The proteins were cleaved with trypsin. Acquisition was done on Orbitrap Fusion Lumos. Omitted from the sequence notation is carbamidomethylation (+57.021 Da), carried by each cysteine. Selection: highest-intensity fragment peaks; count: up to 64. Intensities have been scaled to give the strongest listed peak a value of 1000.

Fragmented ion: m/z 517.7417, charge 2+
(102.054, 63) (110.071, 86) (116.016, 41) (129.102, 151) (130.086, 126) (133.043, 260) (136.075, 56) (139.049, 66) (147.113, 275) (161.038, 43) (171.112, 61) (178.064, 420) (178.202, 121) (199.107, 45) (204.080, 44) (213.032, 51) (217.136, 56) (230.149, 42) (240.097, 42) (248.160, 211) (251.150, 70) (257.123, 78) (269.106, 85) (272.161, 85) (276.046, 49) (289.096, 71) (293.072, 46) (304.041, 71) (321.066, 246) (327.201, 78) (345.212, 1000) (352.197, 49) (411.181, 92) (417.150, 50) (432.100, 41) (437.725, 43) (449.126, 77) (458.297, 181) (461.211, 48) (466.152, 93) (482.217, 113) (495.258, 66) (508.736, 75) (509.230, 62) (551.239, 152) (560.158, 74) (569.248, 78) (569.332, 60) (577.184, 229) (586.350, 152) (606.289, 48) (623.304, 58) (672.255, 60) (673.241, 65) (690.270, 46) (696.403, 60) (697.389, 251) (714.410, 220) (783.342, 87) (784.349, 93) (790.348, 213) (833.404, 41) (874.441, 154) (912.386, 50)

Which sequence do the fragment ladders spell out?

Taking the precursor at m/z 517.7417 with its charge of 2+, we get a neutral mass of 1033.469 Da.

y series, reading in from the C-terminus, initial value water plus a proton (19.018):
y1 147.113: +128.095 = K
y2 248.160: +101.047 = T
y3 345.212: +97.052 = P
y4 458.297: +113.085 = L/I
y5 586.350: +128.053 = Q
y6 714.410: +128.060 = Q
y7 874.441: +160.031 = C(+57.02)
From: last y ion; to: whole peptide (MH+); difference: 160.04 = C(+57.02)

b ions read from the N-terminal end; the starting point is a proton (1.007):
b2 321.066: +320.059 = possibly C(+57.02) + C(+57.02)
b3 449.126: +128.060 = Q
b4 577.184: +128.058 = Q
b5 690.270: +113.086 = L/I
From the end of the b ladder to the whole peptide (MH+, less water): 326.20 = a stretch that the mass alone does not identify

For the matched peptide, CCQQLPTK, the calculated mass is 1033.468 Da. Caveat: nothing in these steps tells L from I.

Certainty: 99%
Ion assignments: 129.102 [y1-H2O], 130.086 [y1-NH3], 133.043 [a1], 147.113 [y1], 171.112 [int. PT-CO], 199.107 [int. PT], 230.149 [y2-H2O], 248.160 [y2], 257.123 [int. QQ], 289.096 [int. CQ], 293.072 [a2], 321.066 [b2], 327.201 [y3-H2O], 345.212 [y3], 432.100 [b3-NH3], 437.725 [y7²⁺], 449.126 [b3], 458.297 [y4], 508.736 [parent-H2O²⁺], 509.230 [parent-NH3²⁺], 560.158 [b4-NH3], 569.332 [y5-NH3], 577.184 [b4], 586.350 [y5], 672.255 [b5-H2O], 673.241 [b5-NH3], 690.270 [b5], 696.403 [y6-H2O], 697.389 [y6-NH3], 714.410 [y6], 874.441 [y7]
Further peaks fit a co-eluting peptide: HMAAASAECQNYAK [z=3] - 269.106 [b2], 411.181 [b4], 482.217 [b5], 495.258 [y4], 569.248 [b6], 783.342 [y6], 912.386 [y7]